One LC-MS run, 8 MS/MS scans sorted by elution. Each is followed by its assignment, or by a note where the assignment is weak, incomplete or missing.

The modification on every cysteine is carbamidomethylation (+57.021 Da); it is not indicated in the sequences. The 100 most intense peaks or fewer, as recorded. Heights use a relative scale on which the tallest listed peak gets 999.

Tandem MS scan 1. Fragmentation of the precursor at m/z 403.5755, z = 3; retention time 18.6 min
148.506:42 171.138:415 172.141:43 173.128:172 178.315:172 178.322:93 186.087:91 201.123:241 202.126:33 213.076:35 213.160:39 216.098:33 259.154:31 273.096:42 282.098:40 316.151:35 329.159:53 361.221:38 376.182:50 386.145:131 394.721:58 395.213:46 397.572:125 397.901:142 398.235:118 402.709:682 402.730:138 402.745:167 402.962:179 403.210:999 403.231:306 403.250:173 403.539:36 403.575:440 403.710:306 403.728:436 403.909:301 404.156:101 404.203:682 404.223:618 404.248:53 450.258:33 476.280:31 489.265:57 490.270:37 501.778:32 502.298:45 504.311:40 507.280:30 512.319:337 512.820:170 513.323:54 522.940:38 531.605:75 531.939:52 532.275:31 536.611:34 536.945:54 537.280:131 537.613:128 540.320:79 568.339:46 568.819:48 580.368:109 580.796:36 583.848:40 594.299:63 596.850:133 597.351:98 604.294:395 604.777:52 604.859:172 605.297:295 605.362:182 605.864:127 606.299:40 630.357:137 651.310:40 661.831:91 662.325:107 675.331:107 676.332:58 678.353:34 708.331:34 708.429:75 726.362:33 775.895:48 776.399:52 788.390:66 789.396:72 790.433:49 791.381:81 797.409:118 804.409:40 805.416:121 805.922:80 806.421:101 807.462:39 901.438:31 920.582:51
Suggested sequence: GQSLVQRPPVK
Certainty: 99%
Chemical formula: C53H93N17O15
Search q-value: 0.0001
Fragment annotation:
- b2, 186.09
- precursor-H2O^3+, 397.57
- precursor-NH3^3+, 397.90
- precursor-NH3^3+ M+1, 398.24
- precursor^3+, 403.58
- precursor^3+ M+1, 403.91
- c5, 502.30
- z9^2+, 504.31
- y9^2+, 512.32
- y9^2+ M+1, 512.82
- y9^2+ M+2, 513.32
- c10^2+, 540.32
- z10^2+, 568.34
- precursor^2+, 604.86
- precursor^2+ M+1, 605.36
- precursor^2+ M+2, 605.86
- c6, 630.36
- z6, 708.43
- z8, 920.58
Probable second peptide in the scan: SLDIGGDK, 2+, precursor 402.71. Ions: b2 201.12, b3 316.15, y4 376.18, y5 489.27, y6 604.29

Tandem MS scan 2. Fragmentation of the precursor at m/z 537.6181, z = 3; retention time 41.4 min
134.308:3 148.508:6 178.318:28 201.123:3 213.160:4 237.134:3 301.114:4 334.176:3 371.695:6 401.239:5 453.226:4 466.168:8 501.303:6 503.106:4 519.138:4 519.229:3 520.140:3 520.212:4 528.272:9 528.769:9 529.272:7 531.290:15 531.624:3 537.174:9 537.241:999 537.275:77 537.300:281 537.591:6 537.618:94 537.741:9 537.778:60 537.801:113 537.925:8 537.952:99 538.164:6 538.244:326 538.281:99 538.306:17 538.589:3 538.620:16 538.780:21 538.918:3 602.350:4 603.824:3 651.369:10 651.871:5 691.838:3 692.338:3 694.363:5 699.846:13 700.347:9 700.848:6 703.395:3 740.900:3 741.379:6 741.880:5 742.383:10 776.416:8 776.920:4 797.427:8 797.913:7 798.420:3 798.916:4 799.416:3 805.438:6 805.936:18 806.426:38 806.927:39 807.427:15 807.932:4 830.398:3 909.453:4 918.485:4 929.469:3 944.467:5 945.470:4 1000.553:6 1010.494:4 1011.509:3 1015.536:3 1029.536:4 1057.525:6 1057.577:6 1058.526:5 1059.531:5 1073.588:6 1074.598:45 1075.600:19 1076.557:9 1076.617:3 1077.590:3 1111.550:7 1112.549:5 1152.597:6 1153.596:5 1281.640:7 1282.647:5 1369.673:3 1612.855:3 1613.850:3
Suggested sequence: LVGVDTTSQHPESLK
Certainty: 98%
Chemical formula: C69H115N19O25
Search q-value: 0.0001
Fragment annotation:
- b2, 213.16
- c5, 501.30
- c10^2+, 528.27
- c10^2+ M+1, 528.77
- c10^2+ M+2, 529.27
- precursor^3+, 537.62
- c6, 602.35
- z13^2+, 691.84
- z13^2+ M+1, 692.34
- z6, 694.36
- y13^2+, 699.85
- y13^2+ M+1, 700.35
- y13^2+ M+2, 700.85
- c7, 703.40
- c14^2+, 741.38
- c14^2+ M+1, 741.88
- z8, 909.45
- c9, 918.49
- z9, 1010.49
- z9+H, 1011.51
- z10, 1111.55
- z10+H, 1112.55
- c11, 1152.60
- c11 M+1, 1153.60
- c12, 1281.64
- c12 M+1, 1282.65

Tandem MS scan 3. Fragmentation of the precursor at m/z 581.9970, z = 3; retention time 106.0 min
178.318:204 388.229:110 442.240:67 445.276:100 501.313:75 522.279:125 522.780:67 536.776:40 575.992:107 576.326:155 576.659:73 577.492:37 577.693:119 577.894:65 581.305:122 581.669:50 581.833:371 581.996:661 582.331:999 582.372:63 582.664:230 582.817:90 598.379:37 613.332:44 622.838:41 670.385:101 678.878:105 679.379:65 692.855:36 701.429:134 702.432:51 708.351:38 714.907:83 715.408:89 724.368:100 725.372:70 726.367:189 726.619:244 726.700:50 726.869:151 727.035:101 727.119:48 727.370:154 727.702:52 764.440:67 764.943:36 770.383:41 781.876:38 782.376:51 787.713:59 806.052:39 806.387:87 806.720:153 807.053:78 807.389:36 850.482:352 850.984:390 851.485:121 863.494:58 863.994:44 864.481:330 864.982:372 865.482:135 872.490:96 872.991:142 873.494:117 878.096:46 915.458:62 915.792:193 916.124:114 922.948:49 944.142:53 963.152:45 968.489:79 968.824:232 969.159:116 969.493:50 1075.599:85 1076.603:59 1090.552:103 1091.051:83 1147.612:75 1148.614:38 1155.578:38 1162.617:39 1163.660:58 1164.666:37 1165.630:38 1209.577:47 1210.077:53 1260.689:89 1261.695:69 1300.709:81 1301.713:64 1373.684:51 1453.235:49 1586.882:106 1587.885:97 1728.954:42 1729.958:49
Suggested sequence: EAVKGPANYLSLLVNR
Certainty: 99%
Chemical formula: C78H130N22O23
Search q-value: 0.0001
Fragment annotation:
- y3, 388.23
- c4, 445.28
- y4, 501.31
- b10^2+, 522.28
- b10^2+ M+1, 522.78
- precursor-H2O^3+, 575.99
- precursor-H2O^3+ M+1, 576.33
- precursor-H2O^3+ M+2, 576.66
- precursor^3+, 582.00
- precursor^3+ M+1, 582.33
- precursor^3+ M+2, 582.66
- z5, 598.38
- b12-H2O^2+, 613.33
- c7, 670.39
- b13^2+, 678.88
- b13^2+ M+1, 679.38
- y6, 701.43
- y6 M+1, 702.43
- z13^2+, 714.91
- z13^2+ M+1, 715.41
- z14^2+, 764.44
- z14^2+ M+1, 764.94
- precursor^2+, 872.49
- precursor^2+ M+1, 872.99
- precursor^2+ M+2, 873.49
- z9, 1075.60
- z9+H, 1076.60
- c11, 1147.61
- c11 M+1, 1148.61
- c12, 1260.69
- c12 M+1, 1261.70
- z12, 1300.71
- z12+H, 1301.71
- c15, 1586.88
- c15 M+1, 1587.89

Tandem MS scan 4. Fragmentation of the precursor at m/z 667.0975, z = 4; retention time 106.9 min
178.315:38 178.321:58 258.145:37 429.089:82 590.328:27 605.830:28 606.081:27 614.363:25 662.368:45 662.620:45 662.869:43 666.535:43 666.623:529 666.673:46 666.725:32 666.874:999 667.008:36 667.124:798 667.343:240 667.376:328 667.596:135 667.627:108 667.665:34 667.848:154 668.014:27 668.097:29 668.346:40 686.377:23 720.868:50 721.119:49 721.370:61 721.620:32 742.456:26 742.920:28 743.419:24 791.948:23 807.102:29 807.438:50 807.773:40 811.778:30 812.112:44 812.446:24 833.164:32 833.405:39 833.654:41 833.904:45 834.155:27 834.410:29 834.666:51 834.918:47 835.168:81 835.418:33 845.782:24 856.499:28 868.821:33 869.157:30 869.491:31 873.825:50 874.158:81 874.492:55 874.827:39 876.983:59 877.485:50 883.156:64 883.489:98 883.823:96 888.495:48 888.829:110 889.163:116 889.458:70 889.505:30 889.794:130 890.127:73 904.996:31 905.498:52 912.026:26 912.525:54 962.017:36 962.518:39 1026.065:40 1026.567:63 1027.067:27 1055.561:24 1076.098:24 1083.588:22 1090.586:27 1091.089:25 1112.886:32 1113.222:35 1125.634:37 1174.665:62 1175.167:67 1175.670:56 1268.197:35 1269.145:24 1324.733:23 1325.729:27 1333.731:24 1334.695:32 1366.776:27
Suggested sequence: DMPVTVAVDSKGESVHITGPAIWQK
Certainty: 60%
Fragment annotation:
- y2-NH3, 258.15
- y23^3+, 807.10
- y23^3+ M+1, 807.44
- y23^3+ M+2, 807.77

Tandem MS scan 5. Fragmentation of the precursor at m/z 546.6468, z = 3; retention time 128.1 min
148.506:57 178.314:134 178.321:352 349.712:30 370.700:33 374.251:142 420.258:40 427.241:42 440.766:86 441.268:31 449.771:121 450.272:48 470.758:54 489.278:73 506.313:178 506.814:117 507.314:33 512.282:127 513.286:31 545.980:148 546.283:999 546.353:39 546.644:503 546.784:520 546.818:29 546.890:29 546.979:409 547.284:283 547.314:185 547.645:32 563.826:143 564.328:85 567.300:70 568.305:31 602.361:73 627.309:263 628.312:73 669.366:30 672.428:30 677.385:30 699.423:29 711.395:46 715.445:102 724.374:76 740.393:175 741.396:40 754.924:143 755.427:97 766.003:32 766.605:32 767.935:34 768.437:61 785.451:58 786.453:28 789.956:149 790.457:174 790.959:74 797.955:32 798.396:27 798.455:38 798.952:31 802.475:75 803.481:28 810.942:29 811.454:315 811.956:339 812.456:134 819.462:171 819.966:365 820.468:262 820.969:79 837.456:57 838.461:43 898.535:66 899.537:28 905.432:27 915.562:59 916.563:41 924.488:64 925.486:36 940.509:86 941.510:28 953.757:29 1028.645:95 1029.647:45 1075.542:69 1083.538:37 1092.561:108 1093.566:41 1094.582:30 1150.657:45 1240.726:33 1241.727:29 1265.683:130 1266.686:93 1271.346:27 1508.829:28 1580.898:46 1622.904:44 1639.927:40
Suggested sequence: SLRDIISILDPNPGK
Certainty: 99%
Chemical formula: C72H124N20O23
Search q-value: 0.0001
Fragment annotation:
- b6^2+, 349.71
- y7^2+, 370.70
- c3, 374.25
- y8^2+, 427.24
- b8-H2O^2+, 440.77
- b8-H2O^2+ M+1, 441.27
- b8^2+, 449.77
- b8^2+ M+1, 450.27
- y9^2+, 470.76
- c4, 489.28
- b9^2+, 506.31
- b9^2+ M+1, 506.81
- b9^2+ M+2, 507.31
- y5, 512.28
- y5 M+1, 513.29
- precursor^3+, 546.64
- b10^2+, 563.83
- b10^2+ M+1, 564.33
- c5, 602.36
- y6, 627.31
- y6 M+1, 628.31
- z13^2+, 711.40
- c6, 715.45
- z7, 724.37
- y7, 740.39
- y7 M+1, 741.40
- c14^2+, 754.92
- c14^2+ M+1, 755.43
- z14^2+, 767.94
- z14^2+ M+1, 768.44
- b7, 785.45
- b7 M+1, 786.45
- precursor^2+, 819.46
- z8, 837.46
- z8+H, 838.46
- b8, 898.54
- b8 M+1, 899.54
- c8, 915.56
- c8 M+1, 916.56
- z9, 924.49
- z9 M+1, 925.49
- y9, 940.51
- y9 M+1, 941.51
- c9, 1028.65
- c9 M+1, 1029.65
- z11, 1150.66
- c11, 1240.73
- c11 M+1, 1241.73
- z12, 1265.68
- z12+H, 1266.69
- c14, 1508.83

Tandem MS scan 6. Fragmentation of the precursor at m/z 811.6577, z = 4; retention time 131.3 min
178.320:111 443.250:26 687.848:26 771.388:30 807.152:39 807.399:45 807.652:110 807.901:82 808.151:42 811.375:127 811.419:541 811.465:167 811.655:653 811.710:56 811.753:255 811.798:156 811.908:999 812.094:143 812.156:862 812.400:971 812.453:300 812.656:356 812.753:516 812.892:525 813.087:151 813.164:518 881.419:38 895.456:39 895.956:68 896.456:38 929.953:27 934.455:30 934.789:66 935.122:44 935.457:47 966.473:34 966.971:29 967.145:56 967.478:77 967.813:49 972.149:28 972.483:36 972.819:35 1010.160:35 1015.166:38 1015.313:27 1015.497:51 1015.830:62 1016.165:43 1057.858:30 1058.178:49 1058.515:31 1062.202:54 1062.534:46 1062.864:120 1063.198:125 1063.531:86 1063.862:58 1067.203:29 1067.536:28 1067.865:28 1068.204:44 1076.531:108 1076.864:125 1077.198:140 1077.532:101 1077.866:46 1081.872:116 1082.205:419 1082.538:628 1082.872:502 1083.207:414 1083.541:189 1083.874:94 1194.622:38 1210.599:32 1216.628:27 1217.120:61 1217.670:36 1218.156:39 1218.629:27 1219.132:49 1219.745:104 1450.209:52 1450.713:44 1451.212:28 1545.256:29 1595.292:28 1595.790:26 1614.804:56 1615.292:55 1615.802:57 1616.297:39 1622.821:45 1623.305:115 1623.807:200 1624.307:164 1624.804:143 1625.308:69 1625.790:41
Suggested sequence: SLELPVDGTLDATGLNCPEPVMMLHQHIR
Certainty: 99%
Chemical formula: C139H227N39O44S3
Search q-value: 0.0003
Fragment annotation:
- b4, 443.25
- z11^2+, 687.85
- precursor-H2O^4+, 807.15
- precursor-NH3^4+, 807.40
- precursor-NH3^4+ M+1, 807.65
- precursor-NH3^4+ M+2, 807.90
- precursor-NH3^4+ M+3, 808.15
- precursor^4+, 811.66
- y14^2+, 881.42
- z15^2+, 929.95
- y25^3+, 934.46
- y25^3+ M+1, 934.79
- y25^3+ M+2, 935.12
- y25^3+ M+3, 935.46
- y16^2+, 966.47
- y16^2+ M+1, 966.97
- y26^3+, 972.15
- y26^3+ M+1, 972.48
- y26^3+ M+2, 972.82
- y27^3+, 1015.17
- y27^3+ M+1, 1015.50
- y27^3+ M+2, 1015.83
- y27^3+ M+3, 1016.17
- precursor^3+, 1081.87
- precursor^3+ M+1, 1082.21
- precursor^3+ M+2, 1082.54
- precursor^3+ M+3, 1082.87

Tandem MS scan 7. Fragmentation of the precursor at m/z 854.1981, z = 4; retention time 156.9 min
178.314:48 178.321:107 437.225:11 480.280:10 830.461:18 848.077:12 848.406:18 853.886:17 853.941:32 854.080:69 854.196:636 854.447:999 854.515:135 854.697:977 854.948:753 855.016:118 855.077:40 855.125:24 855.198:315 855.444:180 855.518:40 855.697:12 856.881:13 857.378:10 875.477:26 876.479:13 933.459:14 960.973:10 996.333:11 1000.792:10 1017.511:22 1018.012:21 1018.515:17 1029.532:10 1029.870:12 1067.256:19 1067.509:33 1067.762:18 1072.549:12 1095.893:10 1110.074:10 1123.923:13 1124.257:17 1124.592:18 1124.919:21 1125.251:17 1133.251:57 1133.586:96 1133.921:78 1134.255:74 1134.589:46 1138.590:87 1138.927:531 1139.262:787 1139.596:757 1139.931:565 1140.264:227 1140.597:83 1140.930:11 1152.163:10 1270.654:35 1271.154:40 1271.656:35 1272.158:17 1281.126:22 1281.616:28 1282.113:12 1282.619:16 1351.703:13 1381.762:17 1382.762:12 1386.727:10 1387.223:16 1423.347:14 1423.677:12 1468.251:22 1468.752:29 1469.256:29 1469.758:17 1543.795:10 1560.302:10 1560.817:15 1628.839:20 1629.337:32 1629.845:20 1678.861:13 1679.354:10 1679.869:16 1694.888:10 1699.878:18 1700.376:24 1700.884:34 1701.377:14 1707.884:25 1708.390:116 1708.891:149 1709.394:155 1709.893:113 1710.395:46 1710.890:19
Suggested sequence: IAEHFFLQPPAILAGHEGLDGLLDEAYLAHR
Certainty: 90%
Chemical formula: C158H237N41O44
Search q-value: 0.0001
Fragment annotation:
- z4, 480.28
- precursor^4+, 854.20
- precursor^4+ M+1, 854.45
- precursor^4+ M+2, 854.70
- precursor^4+ M+3, 854.95
- c7, 875.48
- c7 M+1, 876.48
- y17^2+, 933.46
- z18^2+, 960.97
- z19^2+, 1017.51
- z19^2+ M+1, 1018.01
- z19^2+ M+2, 1018.52
- z9+H, 1072.55
- precursor^3+, 1138.59
- z24^2+, 1270.65
- z24^2+ M+1, 1271.15
- z24^2+ M+2, 1271.66
- z24^2+ M+3, 1272.16
- c12, 1381.76
- c12 M+1, 1382.76
- c26^2+, 1386.73
- c26^2+ M+1, 1387.22
- c27^2+, 1468.25
- c27^2+ M+1, 1468.75
- c27^2+ M+2, 1469.26
- c27^2+ M+3, 1469.76
- c29^2+, 1560.30
- c30^2+, 1628.84
- c30^2+ M+1, 1629.34
- c30^2+ M+2, 1629.85

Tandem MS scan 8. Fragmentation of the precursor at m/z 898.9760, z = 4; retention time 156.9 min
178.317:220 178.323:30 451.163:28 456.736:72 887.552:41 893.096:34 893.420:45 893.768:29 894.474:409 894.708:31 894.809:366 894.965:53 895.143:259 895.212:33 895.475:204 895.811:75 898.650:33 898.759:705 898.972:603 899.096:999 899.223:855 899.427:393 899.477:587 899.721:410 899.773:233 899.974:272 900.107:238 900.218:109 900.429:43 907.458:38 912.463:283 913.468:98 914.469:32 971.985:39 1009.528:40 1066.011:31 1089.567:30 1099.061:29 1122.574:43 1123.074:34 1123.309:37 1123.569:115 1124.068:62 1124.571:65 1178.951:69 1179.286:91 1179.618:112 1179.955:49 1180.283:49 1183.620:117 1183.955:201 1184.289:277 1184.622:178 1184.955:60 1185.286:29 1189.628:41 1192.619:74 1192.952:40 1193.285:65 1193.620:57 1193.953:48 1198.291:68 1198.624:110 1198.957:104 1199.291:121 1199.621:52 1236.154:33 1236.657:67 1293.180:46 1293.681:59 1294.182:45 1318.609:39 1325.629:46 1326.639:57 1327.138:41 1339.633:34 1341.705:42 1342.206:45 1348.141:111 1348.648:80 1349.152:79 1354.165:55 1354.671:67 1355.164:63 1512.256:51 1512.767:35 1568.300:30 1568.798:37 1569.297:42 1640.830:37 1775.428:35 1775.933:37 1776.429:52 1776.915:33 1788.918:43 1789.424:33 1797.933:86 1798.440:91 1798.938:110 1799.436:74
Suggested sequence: NTLILLTTNAGTELISQVCKDPANIPEPEEIAK
Certainty: 90%
Chemical formula: C156H262N40O54S
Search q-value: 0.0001
Fragment annotation:
- y8^2+, 456.74
- c8, 887.55
- precursor-H2O^4+, 894.47
- precursor-NH3^4+, 894.71
- precursor-NH3^4+ M+1, 894.97
- precursor-NH3^4+ M+2, 895.21
- precursor^4+, 898.97
- precursor^4+ M+1, 899.22
- precursor^4+ M+2, 899.48
- precursor^4+ M+3, 899.72
- y8, 912.46
- y8 M+1, 913.47
- y8 M+2, 914.47
- z9, 1009.53
- y10-NH3, 1122.57
- z10, 1123.57
- z10+H, 1124.57
- precursor^3+, 1198.29
- precursor^3+ M+1, 1198.62
- precursor^3+ M+2, 1198.96
- precursor^3+ M+3, 1199.29
- c23^2+, 1236.15
- c23^2+ M+1, 1236.66
- c24^2+, 1293.18
- c24^2+ M+1, 1293.68
- c24^2+ M+2, 1294.18
- z25^2+, 1354.17
- z25^2+ M+1, 1354.67
- z25^2+ M+2, 1355.16
- z29^2+, 1568.30
- z29^2+ M+1, 1568.80
- z29^2+ M+2, 1569.30

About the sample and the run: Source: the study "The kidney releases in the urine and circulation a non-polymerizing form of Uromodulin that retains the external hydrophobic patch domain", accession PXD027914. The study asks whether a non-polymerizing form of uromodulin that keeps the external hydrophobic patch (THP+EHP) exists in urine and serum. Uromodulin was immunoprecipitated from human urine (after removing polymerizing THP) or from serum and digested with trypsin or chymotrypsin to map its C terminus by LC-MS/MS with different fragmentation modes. Sample conditions: organism: Homo sapiens; method: Orbitrap Fusion Lumos, trypsin digest, EThcD. Proteins were digested with trypsin. Fragmentation method: EThcD.